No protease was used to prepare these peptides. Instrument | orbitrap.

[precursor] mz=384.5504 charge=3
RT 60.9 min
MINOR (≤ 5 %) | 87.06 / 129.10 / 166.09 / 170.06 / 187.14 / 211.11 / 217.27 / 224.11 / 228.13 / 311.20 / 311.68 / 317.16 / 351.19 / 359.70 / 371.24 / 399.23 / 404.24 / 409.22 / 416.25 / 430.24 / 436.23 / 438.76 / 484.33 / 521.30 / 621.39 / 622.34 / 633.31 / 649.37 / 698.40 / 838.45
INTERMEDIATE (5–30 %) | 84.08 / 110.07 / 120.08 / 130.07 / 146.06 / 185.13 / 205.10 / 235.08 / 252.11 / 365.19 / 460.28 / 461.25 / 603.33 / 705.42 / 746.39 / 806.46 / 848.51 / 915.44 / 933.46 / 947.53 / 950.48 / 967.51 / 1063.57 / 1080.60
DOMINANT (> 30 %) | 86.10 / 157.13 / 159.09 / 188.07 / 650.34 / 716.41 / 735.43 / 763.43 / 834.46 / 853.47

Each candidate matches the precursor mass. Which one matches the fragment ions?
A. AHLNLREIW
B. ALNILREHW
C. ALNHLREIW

Candidate C. How many b and y ions match? 8 for A, 6 for B and 11 for C.

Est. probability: 99%
Fragment assignments: 205.10: y1 +W, 603.33: y4 +REI, 716.41: y5 +L, 853.47: y6 +H, 967.51: y7 +N, 1080.60: y8 +L, 185.13: b2 +AL, 436.23: b4 +NH, 705.42: b6 +LR, 834.46: b7 +E, 947.53: b8 +I, 698.40: y5-H2O, 950.48: y7-NH3, 1063.57: y8-NH3, 409.22: b7-NH3 2+, 157.13: a2, 224.11: int(NH-CO), 228.13: int(LN), 252.11: int(NH), 365.19: int(LNH), 399.23: int(LRE), 86.10: immonium L/I, 87.06: immonium N, 110.07: immonium H, 159.09: immonium W